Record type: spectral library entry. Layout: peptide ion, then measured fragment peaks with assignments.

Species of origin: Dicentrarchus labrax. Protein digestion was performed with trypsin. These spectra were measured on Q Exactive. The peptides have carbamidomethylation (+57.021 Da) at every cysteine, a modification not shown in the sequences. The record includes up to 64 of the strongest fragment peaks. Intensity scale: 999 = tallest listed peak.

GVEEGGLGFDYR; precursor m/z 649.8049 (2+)
mz=101.071 I=145
mz=102.055 I=170 ann=Imm-E
mz=104.053 I=86
mz=110.072 I=420
mz=120.081 I=753 ann=Imm-F
mz=129.102 I=933 ann=a2
mz=130.086 I=153
mz=133.043 I=220
mz=136.076 I=660 ann=Imm-Y
mz=141.066 I=77
mz=141.102 I=186
mz=143.118 I=255
mz=147.113 I=249
mz=157.097 I=386 ann=b2
mz=158.093 I=93 ann=y1-NH3
mz=171.113 I=612
mz=175.119 I=457 ann=y1
mz=177.102 I=77
mz=181.097 I=78
mz=185.165 I=307
mz=209.092 I=102
mz=213.160 I=136
mz=215.139 I=90
mz=225.160 I=204
mz=228.135 I=76 ann=int GGL
mz=232.112 I=340
mz=237.123 I=999
mz=241.082 I=82
mz=245.128 I=102
mz=259.092 I=115
mz=260.107 I=136
mz=265.118 I=545
mz=270.181 I=382
mz=286.140 I=82 ann=b3
mz=288.203 I=108
mz=322.140 I=831
mz=329.219 I=106
mz=338.182 I=514 ann=y2
mz=355.125 I=108
mz=393.213 I=164
mz=395.156 I=175
mz=406.228 I=86
mz=473.239 I=127
mz=535.271 I=105
mz=551.283 I=82
mz=579.256 I=182
mz=634.338 I=115
mz=657.299 I=406 ann=y5
mz=719.419 I=303
mz=770.381 I=100 ann=y6
mz=790.455 I=111
mz=827.404 I=187 ann=y7
mz=858.467 I=92
mz=878.462 I=836
mz=884.427 I=358 ann=y8
mz=887.506 I=462
mz=915.490 I=460
mz=1002.536 I=84
mz=1013.466 I=156 ann=y9
mz=1028.574 I=130
mz=1034.546 I=108
mz=1038.495 I=123
mz=1087.453 I=88
mz=1142.516 I=77 ann=y10
Probability correct: 99%

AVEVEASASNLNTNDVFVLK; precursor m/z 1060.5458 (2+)
mz=147.113 I=192 ann=y1
mz=171.113 I=759 ann=b2
mz=175.119 I=91
mz=183.113 I=134
mz=185.165 I=74
mz=201.087 I=175 ann=int EA
mz=201.124 I=264 ann=int VE-CO
mz=211.108 I=163 ann=int VE-H2O
mz=212.103 I=74
mz=229.118 I=359 ann=int VE
mz=247.143 I=103 ann=int VF
mz=255.133 I=68
mz=260.197 I=305 ann=y2
mz=272.162 I=66 ann=a3
mz=283.348 I=68
mz=299.133 I=67
mz=300.155 I=999 ann=b3
mz=311.170 I=75
mz=328.186 I=98 ann=int VEV
mz=340.149 I=112 ann=int EVE-H2O
mz=358.161 I=171 ann=int EVE
mz=359.265 I=192 ann=y3
mz=369.176 I=133
mz=371.228 I=135 ann=a4
mz=399.223 I=208 ann=b4
mz=411.187 I=153
mz=425.239 I=73
mz=429.199 I=135 ann=int EVEA
mz=440.214 I=200
mz=458.226 I=87
mz=470.261 I=68
mz=482.225 I=88
mz=498.218 I=68
mz=500.235 I=207
mz=506.334 I=452 ann=y4
mz=508.287 I=162
mz=528.265 I=221 ann=b5
mz=587.267 I=140
mz=599.305 I=107 ann=b6
mz=605.402 I=290 ann=y5
mz=668.323 I=141 ann=b7-H2O
mz=720.425 I=106 ann=y6
mz=737.307 I=79
mz=739.360 I=72 ann=b8-H2O
mz=757.369 I=67 ann=b8
mz=834.470 I=119 ann=y7
mz=935.521 I=209 ann=y8
mz=1049.562 I=368 ann=y9
mz=1162.646 I=246 ann=y10
mz=1260.664 I=100
mz=1276.683 I=133 ann=y11
mz=1277.691 I=148 ann=y11 isotope
mz=1346.712 I=72
mz=1357.726 I=86
mz=1363.722 I=536 ann=y12
mz=1434.761 I=283 ann=y13
mz=1480.962 I=75
mz=1503.788 I=70 ann=y14-H2O
mz=1504.775 I=74 ann=y14-NH3
mz=1521.793 I=406 ann=y14
mz=1521.966 I=79
mz=1559.701 I=612
mz=1592.831 I=213 ann=y15
mz=1721.868 I=178 ann=y16
Probability correct: 99%

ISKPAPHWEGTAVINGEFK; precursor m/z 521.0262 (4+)
mz=147.113 I=305 ann=y1
mz=159.092 I=115 ann=Imm-W
mz=172.071 I=192 ann=int NG
mz=173.128 I=84 ann=a2
mz=185.165 I=93
mz=187.107 I=110
mz=199.180 I=131
mz=201.123 I=94 ann=b2
mz=215.102 I=69
mz=216.134 I=396 ann=int SK
mz=228.134 I=89 ann=int IN
mz=229.093 I=170
mz=231.113 I=119
mz=235.118 I=130 ann=int PH
mz=244.165 I=266
mz=249.159 I=100 ann=b5++
mz=276.170 I=102 ann=y2-H2O
mz=288.202 I=150
mz=292.140 I=66
mz=294.181 I=659 ann=y2
mz=299.061 I=142
mz=301.057 I=97
mz=301.114 I=267 ann=int NGE
mz=328.162 I=106
mz=329.145 I=93
mz=405.212 I=83 ann=y3-H2O
mz=471.291 I=73
mz=480.245 I=363 ann=y4
mz=489.268 I=140
mz=490.263 I=95
mz=511.768 I=112
mz=524.276 I=73
mz=534.268 I=66
mz=570.360 I=87
mz=577.260 I=286 ann=y5-NH3
mz=593.803 I=191 ann=b11-H2O++
mz=594.287 I=999 ann=y5
mz=602.352 I=103
mz=602.808 I=138 ann=b11++
mz=603.349 I=217
mz=605.254 I=65
mz=624.328 I=65
mz=629.322 I=164 ann=b12-H2O++
mz=638.327 I=174 ann=b12++
mz=648.316 I=65
mz=685.386 I=226
mz=690.345 I=117 ann=y6-NH3
mz=707.371 I=519 ann=y6
mz=716.429 I=295
mz=718.330 I=115 ann=int PAPHWE
mz=759.450 I=89
mz=765.418 I=110
mz=775.352 I=73
mz=777.351 I=220
mz=779.345 I=110
mz=815.498 I=121
mz=817.439 I=164
mz=858.386 I=189
mz=876.406 I=100
mz=929.424 I=128
mz=947.435 I=224
mz=1046.500 I=102
mz=1162.569 I=68
mz=1275.649 I=106 ann=b12
Probability correct: 99%